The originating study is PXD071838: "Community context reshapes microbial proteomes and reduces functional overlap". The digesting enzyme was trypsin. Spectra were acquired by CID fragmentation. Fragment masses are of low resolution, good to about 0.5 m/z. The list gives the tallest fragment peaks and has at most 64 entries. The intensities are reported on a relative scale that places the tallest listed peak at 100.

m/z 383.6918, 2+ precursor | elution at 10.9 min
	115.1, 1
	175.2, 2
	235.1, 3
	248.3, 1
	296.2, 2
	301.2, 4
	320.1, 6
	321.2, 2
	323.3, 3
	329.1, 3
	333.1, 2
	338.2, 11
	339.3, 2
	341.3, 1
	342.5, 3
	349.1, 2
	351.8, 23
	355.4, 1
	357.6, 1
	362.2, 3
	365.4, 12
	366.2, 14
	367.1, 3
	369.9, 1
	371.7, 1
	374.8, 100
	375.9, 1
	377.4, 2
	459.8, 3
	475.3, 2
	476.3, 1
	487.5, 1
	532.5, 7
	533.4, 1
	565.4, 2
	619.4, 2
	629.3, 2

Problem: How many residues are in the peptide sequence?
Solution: 7 amino acid residues.

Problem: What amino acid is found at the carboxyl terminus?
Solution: Lysine, i.e. K.

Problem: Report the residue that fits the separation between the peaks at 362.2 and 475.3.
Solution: The interval measures 113.1 and matches leucine or isoleucine (L/I), residue mass 113.1.

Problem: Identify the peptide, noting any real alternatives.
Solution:
#1 M(ox)SGINTK (confident)

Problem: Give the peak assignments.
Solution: 362.2: y(3) +NTK, 475.3: y(4) +I, 619.4: y(6) +SG, 235.1: b(2) +M(ox)S, 374.8: prec-18^2

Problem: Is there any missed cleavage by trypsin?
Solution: None.

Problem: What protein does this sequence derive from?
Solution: Elongation factor G (SAMN02745229_02341, A0A1M5ZJ88, Butyrivibrio fibrisolvens), residues 282 to 288.